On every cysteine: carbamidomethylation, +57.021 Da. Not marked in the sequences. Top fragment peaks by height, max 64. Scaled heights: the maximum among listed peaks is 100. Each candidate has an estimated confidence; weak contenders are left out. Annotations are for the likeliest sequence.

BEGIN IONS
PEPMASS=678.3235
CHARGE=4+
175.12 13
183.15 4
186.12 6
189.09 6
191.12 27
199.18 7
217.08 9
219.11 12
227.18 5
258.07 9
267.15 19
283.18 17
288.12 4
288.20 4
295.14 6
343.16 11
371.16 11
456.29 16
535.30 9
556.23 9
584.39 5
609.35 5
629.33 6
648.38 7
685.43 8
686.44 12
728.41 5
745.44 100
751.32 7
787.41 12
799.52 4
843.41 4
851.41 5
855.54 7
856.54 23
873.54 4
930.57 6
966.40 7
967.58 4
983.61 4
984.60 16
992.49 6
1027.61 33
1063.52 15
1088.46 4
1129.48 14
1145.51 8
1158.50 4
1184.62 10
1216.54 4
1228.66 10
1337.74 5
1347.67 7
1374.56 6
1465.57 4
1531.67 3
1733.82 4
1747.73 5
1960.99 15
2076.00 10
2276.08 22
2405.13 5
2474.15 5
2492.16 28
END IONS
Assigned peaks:
175.12  y(1)
535.30  y(4)
648.38  y(5)
745.44  y(6)
873.54  y(7)
1027.61  y(9)
1347.67  y(11)
1733.82  y(14)
1960.99  y(16)
2076.00  y(17)
2276.08  y(19)
2405.13  y(20)
2492.16  y(21)
219.11  b(2)
1145.51  b(20)++
728.41  y(6)-NH3
2474.15  y(21)-H2O
191.12  a(2)
186.12  int(GK)
189.09  int(SE-CO)
217.08  int(SE)
283.18  int(PGK)
288.12  int(ASE)
Assignment: FASEAEDKVRDDCCPGKPLNVFR
Estimated probability: 99%
Other possibilities: nothing close
Molecular formula: C115H180N34O38S2; Backbone bonds with an ion: 14 of 22; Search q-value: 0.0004

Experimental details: Source organism: Cricetulus griseus. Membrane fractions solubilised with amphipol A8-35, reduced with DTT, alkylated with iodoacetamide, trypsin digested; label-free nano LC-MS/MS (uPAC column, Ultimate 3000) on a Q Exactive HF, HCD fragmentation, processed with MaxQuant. Sample details: strain: CHO cells; material: cells; extract: membrane fraction. The digesting enzyme was trypsin. Source instrument: Q Exactive HF. Processing: isotope clusters collapsed and converted to charge 1; other peaks left as measured.